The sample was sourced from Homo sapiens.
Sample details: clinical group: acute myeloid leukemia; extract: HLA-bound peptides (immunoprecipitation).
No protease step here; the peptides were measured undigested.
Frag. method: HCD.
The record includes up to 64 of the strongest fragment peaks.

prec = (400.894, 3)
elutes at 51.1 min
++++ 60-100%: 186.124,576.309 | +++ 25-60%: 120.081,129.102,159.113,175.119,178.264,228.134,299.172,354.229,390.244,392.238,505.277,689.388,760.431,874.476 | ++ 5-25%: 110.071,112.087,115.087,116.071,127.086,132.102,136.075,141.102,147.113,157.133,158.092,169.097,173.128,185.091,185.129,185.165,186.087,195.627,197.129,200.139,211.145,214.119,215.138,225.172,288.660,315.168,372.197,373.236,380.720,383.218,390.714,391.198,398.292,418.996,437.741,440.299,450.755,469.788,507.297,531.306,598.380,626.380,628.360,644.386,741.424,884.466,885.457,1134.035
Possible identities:
1. NVINALADSKR, confident, 99%
Modifications: none
Molecular formula: C50H89N17O17
Calculated mass: 1199.6622 Da
Matched intensity: 40%
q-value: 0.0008
Protein match: Kinesin-like protein KIF18A (KIF18A, Q8NI77)
Residues: 290-300
Precursor neutral mass: 1199.660 Da
Stretches of unproven order: N1-V2, S9-K10
Peak assignments: 175.119 = y1; 390.244 = y3; 195.627 = y3++; 505.277 = y4; 576.309 = y5; 288.660 = y5++; 689.388 = y6; 760.431 = y7; 380.720 = y7++; 874.476 = y8; 437.741 = y8++; 214.119 = b2; 158.092 = y1-NH3; 186.124 = a2; 299.172 = int. INA; 112.087 = immonium R-NH3